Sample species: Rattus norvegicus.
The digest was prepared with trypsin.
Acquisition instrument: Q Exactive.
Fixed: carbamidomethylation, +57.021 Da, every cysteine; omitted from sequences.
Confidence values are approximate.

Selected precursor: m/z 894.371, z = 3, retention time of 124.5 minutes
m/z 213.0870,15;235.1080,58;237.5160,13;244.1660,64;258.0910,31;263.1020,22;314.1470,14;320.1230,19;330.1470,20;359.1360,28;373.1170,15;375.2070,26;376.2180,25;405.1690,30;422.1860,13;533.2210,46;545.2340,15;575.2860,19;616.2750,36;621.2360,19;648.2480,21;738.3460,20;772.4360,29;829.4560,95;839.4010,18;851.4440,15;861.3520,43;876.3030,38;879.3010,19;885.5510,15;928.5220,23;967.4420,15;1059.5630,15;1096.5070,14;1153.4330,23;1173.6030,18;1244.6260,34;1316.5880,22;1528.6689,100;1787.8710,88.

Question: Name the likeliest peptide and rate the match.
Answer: DFGWDPCFQPDGYEQTYAEMPK
Reliability: 0.99

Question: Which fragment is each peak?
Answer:
ion	m/z
a2	235.1080
y2	244.1660
b2	263.1020
b3	320.1230
int. GWD	359.1360
int. DPC	373.1170
y3	375.2070
int. PCFQ	533.2210
y5	575.2860
b5	621.2360
y6	738.3460
y7	839.4010
y8	967.4420
y9	1096.5070
b9	1153.4330
y11	1316.5880
y13	1528.6689

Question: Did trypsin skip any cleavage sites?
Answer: Missed cleavages: none.

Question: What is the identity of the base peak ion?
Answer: Peak m/z 1528.6689 -> y13: the last 13 residues (PDGYEQTYAEMPK), charge 1+.

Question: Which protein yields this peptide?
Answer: Inosine triphosphate pyrophosphatase (Itpa, D3ZW55), residues 148 to 169.